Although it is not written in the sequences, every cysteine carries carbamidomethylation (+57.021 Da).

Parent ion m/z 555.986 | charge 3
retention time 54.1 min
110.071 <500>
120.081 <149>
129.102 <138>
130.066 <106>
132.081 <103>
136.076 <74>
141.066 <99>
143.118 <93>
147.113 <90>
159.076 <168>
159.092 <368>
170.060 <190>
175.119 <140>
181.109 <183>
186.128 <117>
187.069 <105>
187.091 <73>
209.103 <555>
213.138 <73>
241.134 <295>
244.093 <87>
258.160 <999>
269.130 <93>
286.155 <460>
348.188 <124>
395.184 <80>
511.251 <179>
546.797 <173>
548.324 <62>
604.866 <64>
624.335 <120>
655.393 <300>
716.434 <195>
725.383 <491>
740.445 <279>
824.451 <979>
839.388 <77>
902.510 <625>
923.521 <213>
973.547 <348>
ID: GEGITIFRPLHLANK - 0.85
Modifications: none
Calculated mass: 1664.9362 Da
Share of listed intensity explained: 20%
Backbone bonds with an ion: 6 of 14
Residues the ladder does not order: G1-E2, F7-N14
Explained peaks: 110.07 [immonium H], 120.08 [immonium F], 129.10 [y1-H2O], 147.11 [y1], 159.08 [a2], 187.07 [b2], 244.09 [b3], 548.32 [y9^2], 604.87 [y10^2], 655.39 [y11^2], 740.45 [y13^2]

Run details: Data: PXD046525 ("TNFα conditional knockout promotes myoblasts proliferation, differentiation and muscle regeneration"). Sample organism: Mus musculus. Protease for the digest: trypsin. MS2 spectra: HCD, acquired on Orbitrap Exploris 480.